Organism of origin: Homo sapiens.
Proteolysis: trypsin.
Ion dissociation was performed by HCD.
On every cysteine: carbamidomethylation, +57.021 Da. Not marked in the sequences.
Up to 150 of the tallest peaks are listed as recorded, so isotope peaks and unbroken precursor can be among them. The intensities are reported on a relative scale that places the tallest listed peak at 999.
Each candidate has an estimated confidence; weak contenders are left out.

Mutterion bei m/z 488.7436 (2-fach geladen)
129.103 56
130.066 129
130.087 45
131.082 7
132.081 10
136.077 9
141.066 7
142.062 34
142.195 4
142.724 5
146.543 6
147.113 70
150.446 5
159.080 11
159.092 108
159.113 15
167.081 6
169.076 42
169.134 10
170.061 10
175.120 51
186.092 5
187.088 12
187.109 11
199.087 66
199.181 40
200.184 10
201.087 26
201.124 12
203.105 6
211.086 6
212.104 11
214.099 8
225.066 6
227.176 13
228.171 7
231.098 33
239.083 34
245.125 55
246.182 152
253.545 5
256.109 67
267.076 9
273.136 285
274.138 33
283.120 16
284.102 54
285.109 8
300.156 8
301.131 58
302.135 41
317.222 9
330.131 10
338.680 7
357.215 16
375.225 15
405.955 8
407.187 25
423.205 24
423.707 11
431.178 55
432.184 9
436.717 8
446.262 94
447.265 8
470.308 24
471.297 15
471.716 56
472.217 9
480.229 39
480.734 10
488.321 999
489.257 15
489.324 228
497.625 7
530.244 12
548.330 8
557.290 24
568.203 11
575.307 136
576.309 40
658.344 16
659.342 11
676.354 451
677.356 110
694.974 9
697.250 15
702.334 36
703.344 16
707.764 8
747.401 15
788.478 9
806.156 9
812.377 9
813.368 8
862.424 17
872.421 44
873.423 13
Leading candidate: NWTEAEVK
Est. probability: 99%
Other possibilities: none
Mods: none
Formula: C43H65N11O15
Theoretical neutral mass: 975.4662 Da
Error: +6.6 ppm
Matched intensity: 47%
Cleavages seen: 6 of 7
Protein match: Dipeptidase 1 (DPEP1, P16444)
Measured neutral mass: 975.473 Da
Order not fixed by the main ion series: N1-W2
Identified fragments: y1 147.11; y2 246.18; y3 375.23; y4 446.26; y5 575.31; y6 676.35; y6²⁺ 338.68; b2 301.13; y1-H2O 129.10; y1-NH3 130.09; y2-H2O 228.17; y3-H2O 357.22; y5-H2O 557.29; y6-H2O 658.34; y7-NH3²⁺ 423.21; b2-H2O 283.12; b2-NH3 284.10; a2 273.14; p-NH3²⁺ 480.23; int(EA) 201.09; int(TE-CO) 203.11; int(TE) 231.10; int(AEV) 300.16; int(TEA) 302.14; int(EAE) 330.13; int(TEAE) 431.18; immonium W 159.09; a2 iso1 274.14; y7-NH3²⁺ iso1 423.71; int(TEAE) iso1 432.18; y4 iso1 447.27; p-NH3²⁺ iso1 480.73; y5 iso1 576.31; y6-H2O iso1 659.34; y6 iso1 677.36